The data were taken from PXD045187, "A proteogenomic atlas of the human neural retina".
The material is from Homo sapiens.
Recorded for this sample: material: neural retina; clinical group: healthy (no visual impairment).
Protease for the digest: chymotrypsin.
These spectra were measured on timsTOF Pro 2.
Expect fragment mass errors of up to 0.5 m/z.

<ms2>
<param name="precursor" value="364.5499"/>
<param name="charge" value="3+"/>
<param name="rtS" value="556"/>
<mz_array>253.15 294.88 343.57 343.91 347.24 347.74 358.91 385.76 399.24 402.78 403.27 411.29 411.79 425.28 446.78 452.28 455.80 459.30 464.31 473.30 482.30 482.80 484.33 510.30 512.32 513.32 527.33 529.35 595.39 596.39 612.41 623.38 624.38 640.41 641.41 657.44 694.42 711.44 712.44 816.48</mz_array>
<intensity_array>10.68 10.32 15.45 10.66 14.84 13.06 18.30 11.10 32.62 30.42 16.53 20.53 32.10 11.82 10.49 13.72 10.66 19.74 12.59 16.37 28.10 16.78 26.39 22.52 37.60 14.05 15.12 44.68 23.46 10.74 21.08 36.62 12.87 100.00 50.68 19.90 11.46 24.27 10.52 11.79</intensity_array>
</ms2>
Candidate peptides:
  NRQIKASFK: 0.45
  KNRQIKASF: 0.40
More than one peptide fits the precursor and some of the fragments.
Observed mass: 1090.628 Da
Ions assigned (first sequence):
452.28	y4
411.29	y7++
399.24	b3
512.32	b4
640.41	b5
711.44	b6
473.30	b8++
253.15	b2-H2O
347.24	y6++ or b6-H2O++
358.91	parent-H2O+++
513.32	b4 isotope
641.41	b5 isotope
712.44	b6 isotope